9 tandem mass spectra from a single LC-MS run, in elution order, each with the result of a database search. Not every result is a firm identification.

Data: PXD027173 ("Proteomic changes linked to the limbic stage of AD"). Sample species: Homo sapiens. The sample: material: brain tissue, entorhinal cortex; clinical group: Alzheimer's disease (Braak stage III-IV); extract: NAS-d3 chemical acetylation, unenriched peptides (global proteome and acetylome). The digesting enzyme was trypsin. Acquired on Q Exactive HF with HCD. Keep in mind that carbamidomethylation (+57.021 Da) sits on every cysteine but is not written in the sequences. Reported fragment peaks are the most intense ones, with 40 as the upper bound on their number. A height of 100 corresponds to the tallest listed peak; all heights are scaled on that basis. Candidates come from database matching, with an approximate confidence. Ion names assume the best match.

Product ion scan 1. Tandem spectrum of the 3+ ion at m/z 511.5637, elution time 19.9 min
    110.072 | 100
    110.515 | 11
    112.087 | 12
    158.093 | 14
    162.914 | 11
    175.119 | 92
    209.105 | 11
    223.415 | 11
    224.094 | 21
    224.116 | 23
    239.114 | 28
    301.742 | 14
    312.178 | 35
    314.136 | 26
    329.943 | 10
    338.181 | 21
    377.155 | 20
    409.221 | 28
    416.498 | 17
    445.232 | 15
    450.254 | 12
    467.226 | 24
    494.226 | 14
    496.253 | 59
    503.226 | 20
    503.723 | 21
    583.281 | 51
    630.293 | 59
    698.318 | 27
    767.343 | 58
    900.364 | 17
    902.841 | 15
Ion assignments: 110.072 [Imm-H], 112.087 [Imm-R-NH3], 158.093 [y1-NH3], 175.119 [y1], 338.181 [y2], 409.221 [y3], 445.232 [b4], 496.253 [y4], 583.281 [y5], 698.318 [y6], 900.364 [y8]
Peptide call: IGHHSTSDDSSAYR
Match confidence: very strong
Chemical formula: C62H93N21O25
Residues the ladder does not order: I1-H4, S5-T6, S7-D8

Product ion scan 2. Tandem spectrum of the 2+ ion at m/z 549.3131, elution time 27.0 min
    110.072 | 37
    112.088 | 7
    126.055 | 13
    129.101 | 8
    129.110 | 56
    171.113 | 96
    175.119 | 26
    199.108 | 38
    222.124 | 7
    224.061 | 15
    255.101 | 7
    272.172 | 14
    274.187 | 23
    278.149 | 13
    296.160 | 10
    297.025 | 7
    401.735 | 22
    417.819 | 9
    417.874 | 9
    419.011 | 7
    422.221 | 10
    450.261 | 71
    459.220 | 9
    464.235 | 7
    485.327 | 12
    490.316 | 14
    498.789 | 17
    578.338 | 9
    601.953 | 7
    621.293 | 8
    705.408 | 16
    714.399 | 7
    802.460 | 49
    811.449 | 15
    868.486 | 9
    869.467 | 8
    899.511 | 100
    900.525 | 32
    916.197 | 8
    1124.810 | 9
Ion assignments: none made
Peptide call: unassigned

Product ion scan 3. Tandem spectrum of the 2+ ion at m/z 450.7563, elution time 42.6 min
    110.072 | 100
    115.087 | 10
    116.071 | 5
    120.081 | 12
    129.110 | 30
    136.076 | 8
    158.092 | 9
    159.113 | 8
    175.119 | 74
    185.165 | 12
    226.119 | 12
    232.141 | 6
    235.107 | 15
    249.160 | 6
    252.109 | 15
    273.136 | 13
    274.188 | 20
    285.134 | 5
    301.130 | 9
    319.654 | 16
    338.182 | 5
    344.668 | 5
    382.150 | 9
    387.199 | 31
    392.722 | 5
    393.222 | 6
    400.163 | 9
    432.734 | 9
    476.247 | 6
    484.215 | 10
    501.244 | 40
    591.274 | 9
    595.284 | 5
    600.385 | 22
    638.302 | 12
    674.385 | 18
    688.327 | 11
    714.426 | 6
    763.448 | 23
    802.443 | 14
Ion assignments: none made
Peptide call: not identified

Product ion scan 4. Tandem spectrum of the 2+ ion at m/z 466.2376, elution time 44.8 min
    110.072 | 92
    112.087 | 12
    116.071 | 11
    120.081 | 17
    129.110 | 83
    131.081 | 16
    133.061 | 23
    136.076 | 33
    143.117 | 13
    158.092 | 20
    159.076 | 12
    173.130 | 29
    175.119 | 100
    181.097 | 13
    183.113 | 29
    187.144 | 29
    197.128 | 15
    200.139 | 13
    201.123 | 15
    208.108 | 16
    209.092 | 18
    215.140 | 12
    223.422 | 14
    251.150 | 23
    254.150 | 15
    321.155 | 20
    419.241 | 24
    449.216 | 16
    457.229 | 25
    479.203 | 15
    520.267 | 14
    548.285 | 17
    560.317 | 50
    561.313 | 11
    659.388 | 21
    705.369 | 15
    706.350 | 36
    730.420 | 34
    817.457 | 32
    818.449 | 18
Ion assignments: 112.087 [Imm-R-NH3], 158.092 [y1-NH3], 175.119 [y1], 208.108 [b2-H2O], 209.092 [b2-NH3], 419.241 [y3], 457.229 [p-H2O++], 548.285 [y4], 706.350 [y6]
Peptide call: QPGTEMLR
Match confidence: moderate

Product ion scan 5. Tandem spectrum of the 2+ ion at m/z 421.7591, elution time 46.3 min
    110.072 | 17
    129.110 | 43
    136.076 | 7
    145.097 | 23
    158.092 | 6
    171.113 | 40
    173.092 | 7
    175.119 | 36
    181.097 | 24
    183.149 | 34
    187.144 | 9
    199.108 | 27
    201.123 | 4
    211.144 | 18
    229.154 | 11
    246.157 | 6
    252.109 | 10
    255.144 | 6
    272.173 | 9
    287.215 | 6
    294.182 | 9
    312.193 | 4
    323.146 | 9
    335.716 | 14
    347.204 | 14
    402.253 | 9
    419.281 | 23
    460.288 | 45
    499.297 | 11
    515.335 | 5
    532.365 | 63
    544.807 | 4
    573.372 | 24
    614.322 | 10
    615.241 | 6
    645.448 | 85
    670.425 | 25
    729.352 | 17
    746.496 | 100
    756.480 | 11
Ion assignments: 145.097 [a2], 158.092 [y1-NH3], 173.092 [b2], 175.119 [y1], 335.716 [y6++], 347.204 [y3], 460.288 [y4], 573.372 [y5], 670.425 [y6]
Peptide call: TAPLIATR
Match confidence: strong
Chemical formula: C37H67N11O11
Residues the ladder does not order: T1-A2, A6-T7

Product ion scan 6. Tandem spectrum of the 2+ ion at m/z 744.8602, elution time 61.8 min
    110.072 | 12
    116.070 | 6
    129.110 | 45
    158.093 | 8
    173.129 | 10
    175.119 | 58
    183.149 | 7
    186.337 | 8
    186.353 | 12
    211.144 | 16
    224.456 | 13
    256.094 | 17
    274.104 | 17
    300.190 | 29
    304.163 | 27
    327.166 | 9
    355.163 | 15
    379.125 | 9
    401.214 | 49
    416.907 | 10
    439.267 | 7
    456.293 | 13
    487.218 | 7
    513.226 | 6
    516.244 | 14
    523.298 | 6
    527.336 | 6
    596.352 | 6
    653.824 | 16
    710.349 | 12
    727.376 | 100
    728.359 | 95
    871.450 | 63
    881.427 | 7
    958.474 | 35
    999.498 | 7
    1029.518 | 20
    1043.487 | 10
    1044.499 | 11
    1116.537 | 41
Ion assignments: 158.093 [y1-NH3], 175.119 [y1], 256.094 [b3-H2O], 274.104 [b3], 355.163 [b4-H2O], 439.267 [y4-NH3], 456.293 [y4], 513.226 [b6-H2O], 527.336 [y5], 596.352 [y6-H2O], 871.450 [y8], 958.474 [y9], 1029.518 [y10], 1116.537 [y11]
Peptide call: GDTVSASPCSAPLAR
Match confidence: very strong
Chemical formula: C60H101N19O23S
Residues the ladder does not order: G1-T3, P8-S10, P12-A14

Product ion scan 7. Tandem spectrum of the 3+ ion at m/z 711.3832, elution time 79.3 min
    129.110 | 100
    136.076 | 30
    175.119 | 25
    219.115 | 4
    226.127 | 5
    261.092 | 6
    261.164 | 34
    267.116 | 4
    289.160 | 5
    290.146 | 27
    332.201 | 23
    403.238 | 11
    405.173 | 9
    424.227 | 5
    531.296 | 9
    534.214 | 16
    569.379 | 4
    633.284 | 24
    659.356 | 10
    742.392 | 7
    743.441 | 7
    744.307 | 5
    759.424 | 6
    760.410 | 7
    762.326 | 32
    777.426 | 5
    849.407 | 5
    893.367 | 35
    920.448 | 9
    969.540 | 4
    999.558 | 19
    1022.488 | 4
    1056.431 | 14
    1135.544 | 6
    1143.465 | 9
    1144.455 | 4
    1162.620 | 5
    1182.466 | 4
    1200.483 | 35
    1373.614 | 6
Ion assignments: 175.119 [y1], 569.379 [y5], 743.441 [y7], 969.540 [y9], 1162.620 [y12-H2O]
Peptide call: ITTVAHTEVGPGPESSPVVVR
Match confidence: weak

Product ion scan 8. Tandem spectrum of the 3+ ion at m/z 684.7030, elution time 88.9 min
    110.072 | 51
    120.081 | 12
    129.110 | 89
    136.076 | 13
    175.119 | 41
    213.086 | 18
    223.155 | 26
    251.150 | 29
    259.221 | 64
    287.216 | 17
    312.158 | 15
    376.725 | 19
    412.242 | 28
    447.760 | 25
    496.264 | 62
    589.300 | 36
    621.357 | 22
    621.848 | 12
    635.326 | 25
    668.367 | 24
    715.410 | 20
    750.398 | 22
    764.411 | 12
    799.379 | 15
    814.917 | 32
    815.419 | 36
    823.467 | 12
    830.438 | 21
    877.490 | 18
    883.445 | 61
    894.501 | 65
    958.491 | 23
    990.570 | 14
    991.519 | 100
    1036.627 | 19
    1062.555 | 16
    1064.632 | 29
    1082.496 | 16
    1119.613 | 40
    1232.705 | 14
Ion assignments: none made
Peptide call: not identified

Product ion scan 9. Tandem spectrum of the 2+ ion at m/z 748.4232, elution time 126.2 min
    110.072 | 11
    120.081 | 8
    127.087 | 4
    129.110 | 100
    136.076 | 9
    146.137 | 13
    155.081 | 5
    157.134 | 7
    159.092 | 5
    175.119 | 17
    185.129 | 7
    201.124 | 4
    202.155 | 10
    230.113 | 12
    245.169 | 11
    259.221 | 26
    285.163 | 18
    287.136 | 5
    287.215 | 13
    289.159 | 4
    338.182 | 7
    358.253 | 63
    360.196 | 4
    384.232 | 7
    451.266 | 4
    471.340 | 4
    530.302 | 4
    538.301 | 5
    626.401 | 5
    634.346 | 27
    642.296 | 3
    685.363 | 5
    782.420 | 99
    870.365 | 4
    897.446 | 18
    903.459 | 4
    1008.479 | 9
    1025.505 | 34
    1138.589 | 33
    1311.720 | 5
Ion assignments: none made
Peptide call: unknown